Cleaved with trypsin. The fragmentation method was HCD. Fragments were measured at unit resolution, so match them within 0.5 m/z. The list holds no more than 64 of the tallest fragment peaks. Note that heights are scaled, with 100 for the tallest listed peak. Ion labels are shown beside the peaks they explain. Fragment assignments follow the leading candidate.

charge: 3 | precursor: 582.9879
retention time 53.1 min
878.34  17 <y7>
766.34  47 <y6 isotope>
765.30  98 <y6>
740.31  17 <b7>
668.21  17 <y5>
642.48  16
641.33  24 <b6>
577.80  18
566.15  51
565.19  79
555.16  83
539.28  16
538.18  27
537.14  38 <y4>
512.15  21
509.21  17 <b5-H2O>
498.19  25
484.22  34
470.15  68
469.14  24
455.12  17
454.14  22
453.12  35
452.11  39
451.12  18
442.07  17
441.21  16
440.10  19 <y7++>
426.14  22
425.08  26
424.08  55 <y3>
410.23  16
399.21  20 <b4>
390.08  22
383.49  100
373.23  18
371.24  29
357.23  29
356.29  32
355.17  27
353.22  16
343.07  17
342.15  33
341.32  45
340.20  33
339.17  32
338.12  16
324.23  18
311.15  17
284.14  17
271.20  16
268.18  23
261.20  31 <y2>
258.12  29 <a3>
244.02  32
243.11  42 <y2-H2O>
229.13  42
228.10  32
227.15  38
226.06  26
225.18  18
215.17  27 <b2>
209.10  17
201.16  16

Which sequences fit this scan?
LTALQNVELPMIYNK
Probability correct: 0.99
Could also be: -

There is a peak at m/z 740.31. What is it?
m/z: 740.31 | Ion: b7 | Description: the first 7 residues (LTALQNV), charge 1+

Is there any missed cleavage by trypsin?
No missed sites.

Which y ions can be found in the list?
y2, y3, y4, y5, y6 and y7.